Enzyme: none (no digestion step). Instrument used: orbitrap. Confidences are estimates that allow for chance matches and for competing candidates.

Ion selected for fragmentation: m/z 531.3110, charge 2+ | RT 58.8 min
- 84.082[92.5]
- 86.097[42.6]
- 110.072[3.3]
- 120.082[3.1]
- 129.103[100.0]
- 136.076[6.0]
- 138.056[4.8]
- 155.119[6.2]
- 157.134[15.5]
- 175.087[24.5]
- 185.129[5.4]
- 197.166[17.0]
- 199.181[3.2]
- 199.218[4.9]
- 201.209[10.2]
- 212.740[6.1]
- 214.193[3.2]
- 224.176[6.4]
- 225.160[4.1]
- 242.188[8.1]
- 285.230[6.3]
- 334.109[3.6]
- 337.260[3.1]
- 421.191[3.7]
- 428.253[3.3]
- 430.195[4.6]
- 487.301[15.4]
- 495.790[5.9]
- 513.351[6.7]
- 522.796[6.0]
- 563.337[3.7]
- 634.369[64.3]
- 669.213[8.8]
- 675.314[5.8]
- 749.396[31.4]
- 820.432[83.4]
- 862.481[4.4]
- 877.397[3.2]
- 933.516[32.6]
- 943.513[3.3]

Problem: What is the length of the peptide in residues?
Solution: It contains 10 residues.

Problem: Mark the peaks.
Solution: 487.301: y5; 634.369: y6 +F; 749.396: y7 +D; 820.432: y8 +A; 933.516: y9 +L; 242.188: b2 +KL; 428.253: b4 +AD; 224.176: b2-18; 225.160: b2-17; 214.193: a2; 285.230: a3; 522.796: precursor-17(2+); 157.134: int(LA-28); 185.129: int(LA); 84.082: imm(K-17); 86.097: imm(L/I); 120.082: imm(F)

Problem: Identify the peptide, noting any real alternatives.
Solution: KLADFGLARA
Assignment confidence: confident

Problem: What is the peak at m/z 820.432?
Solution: Ion y8 is the peak at m/z 820.432: the last 8 residues (ADFGLARA), charge 1+.

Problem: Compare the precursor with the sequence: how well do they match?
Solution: The error is +4.3 ppm, given a calculated m/z of 531.3087.

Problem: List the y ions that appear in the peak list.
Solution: y5, y6, y7, y8 and y9.

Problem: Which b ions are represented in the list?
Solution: b2 and b4.